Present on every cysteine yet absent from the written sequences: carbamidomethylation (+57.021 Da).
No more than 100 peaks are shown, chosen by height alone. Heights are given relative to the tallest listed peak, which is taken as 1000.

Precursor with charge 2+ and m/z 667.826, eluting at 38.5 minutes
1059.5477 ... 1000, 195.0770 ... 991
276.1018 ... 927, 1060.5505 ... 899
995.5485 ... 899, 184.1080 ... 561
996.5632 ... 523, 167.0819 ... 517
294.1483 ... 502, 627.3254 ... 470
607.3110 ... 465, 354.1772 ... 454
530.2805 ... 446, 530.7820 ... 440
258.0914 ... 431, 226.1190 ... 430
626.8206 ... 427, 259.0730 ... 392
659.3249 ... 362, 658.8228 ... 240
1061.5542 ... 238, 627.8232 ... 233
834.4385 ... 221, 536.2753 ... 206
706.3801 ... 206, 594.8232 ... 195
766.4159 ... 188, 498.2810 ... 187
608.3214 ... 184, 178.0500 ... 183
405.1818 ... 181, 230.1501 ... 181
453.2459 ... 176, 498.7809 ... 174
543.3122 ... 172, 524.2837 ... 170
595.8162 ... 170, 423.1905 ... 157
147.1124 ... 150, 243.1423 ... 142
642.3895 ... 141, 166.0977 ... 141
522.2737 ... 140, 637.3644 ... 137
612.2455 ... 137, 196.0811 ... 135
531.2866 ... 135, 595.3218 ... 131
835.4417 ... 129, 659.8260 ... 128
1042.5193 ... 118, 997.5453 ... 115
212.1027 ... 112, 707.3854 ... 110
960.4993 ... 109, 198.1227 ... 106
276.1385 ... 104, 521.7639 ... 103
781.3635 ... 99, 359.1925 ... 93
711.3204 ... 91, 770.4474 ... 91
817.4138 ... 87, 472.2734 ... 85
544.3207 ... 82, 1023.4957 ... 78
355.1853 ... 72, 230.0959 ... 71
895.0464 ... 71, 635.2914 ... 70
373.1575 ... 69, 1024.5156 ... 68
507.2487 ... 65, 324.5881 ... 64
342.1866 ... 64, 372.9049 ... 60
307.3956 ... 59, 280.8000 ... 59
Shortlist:
1) QM(ox)PQQVALEM(ox)K (confidence 99%)
Modified residues: oxidation on M2 and oxidation on M10; Theoretical neutral mass: 1333.6370 Da; Backbone bonds with an ion: 9 of 10; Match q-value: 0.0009; From protein: Vitellogenin-6 (BV898_04117, A0A1W0X3L9); Taxon: Hypsibius exemplaris; Order taken from the database: Q1-M2
Peak annotations:
147.1124	y1+ +K
294.1483	y2+ +M(ox)
423.1905	y3+ +E
536.2753	y4+ +L
607.3110	y5+ +A
706.3801	y6+ +V
834.4385	y7+ +Q
1059.5477	y9+ +PQ
530.2805	y9++
276.1018	b2+ +QM(ox)
373.1575	b3+ +P
230.1501	y2-CH4SO+
276.1385	y2-H2O+
359.1925	y3-CH4SO+
405.1818	y3-H2O+
472.2734	y4-CH4SO+
543.3122	y5-CH4SO+
817.4138	y7-NH3+
995.5485	y9-CH4SO+
1042.5193	y9-NH3+
498.2810	y9-CH4SO++
521.7639	y9-NH3++
212.1027	b2-CH4SO+
258.0914	b2-H2O+
259.0730	b2-NH3+
612.2455	b5-NH3+
781.3635	b7-H2O+
1023.4957	b9-H2O+
658.8228	parent-H2O++
198.1227	int(PQ-CO)
226.1190	int(PQ)
354.1772	int(PQQ)
453.2459	int(PQQV)
524.2837	int(PQQVA)
637.3644	int(PQQVAL)
498.7809	y9-CH4SO++ M+1
530.7820	y9++ M+1
531.2866	y9++ M+2
544.3207	y5-CH4SO+ M+1
659.3249	parent-H2O++ M+1
659.8260	parent-H2O++ M+2
707.3854	y6+ M+1
835.4417	y7+ M+1
1060.5505	y9+ M+1
1061.5542	y9+ M+2

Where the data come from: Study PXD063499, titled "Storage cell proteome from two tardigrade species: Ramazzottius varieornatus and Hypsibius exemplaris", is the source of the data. Species listed for the study: Ramazzottius varieornatus and Hypsibius exemplaris. Experimental condition: material: storage cells; treatment: starved 48 h. The proteins were cleaved with trypsin. Fragmentation by HCD; spectra measured on Orbitrap Exploris 480.